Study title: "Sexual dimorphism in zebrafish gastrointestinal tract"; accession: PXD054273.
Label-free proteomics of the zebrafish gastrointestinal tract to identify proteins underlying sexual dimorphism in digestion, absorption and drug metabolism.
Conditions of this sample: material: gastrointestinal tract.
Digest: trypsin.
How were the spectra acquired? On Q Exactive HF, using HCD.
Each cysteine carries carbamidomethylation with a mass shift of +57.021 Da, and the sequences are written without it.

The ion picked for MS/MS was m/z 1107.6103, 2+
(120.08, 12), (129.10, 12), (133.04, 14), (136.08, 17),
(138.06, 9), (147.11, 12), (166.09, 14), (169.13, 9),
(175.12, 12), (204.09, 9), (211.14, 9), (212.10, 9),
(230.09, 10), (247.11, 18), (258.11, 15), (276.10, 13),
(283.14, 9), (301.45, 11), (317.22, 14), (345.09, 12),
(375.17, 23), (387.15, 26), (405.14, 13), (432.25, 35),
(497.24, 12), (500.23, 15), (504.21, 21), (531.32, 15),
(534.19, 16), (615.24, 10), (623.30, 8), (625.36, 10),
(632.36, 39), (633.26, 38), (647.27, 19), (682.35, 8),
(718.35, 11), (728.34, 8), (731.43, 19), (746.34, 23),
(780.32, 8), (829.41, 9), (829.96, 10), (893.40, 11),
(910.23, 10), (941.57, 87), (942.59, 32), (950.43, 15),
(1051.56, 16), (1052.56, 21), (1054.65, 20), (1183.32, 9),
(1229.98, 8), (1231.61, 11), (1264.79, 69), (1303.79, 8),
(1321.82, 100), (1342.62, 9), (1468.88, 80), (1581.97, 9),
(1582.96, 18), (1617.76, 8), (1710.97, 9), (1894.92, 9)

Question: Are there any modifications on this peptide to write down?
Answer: Yes, it has oxidation on M2 and deamidation on N17.

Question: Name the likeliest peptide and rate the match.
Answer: VM[Oxidation]QEEIFGPILPIVTVN[Deamidated]GLK (confident)

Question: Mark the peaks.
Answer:
y13+: 1321.82
y9+: 941.57
y14+: 1468.88
y12+: 1264.79
y6+: 632.36
b5+: 633.26
y4+: 432.25
int QEE: 387.15
b6+: 746.34
b3+: 375.17
b4+: 504.21
y10+: 1054.65
y7+: 731.43
b2+: 247.11
int M[Oxidation]QEE: 534.19
b8+: 950.43
y5+: 531.32
int QE: 258.11
int QEEI: 500.23
y3+: 317.22
int M[Oxidation]Q: 276.10
int M[Oxidation]QE: 405.14
immonium F: 120.08
y1-H2O+: 129.10
y1+: 147.11
a6+: 718.35
b7+: 893.40
b5-H2O+: 615.24
y15+: 1581.97
b7-CH4SO+: 829.41
int PI: 211.14
y13-H2O+: 1303.79
b6-H2O+: 728.34

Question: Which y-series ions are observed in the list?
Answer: y1, y3, y4, y5, y6, y7, y9, y10, y12, y13, y14 and y15.

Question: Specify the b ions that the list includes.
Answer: b2, b3, b4, b5, b6, b7 and b8.

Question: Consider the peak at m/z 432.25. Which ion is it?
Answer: The signal at m/z 432.25 is annotated y4+: the last 4 residues (NGLK), charge 1+.

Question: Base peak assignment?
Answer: The peak at m/z 1321.82 is assigned to y13+, which represents the last 13 residues (GPILPIVTVNGLK), charge 1+.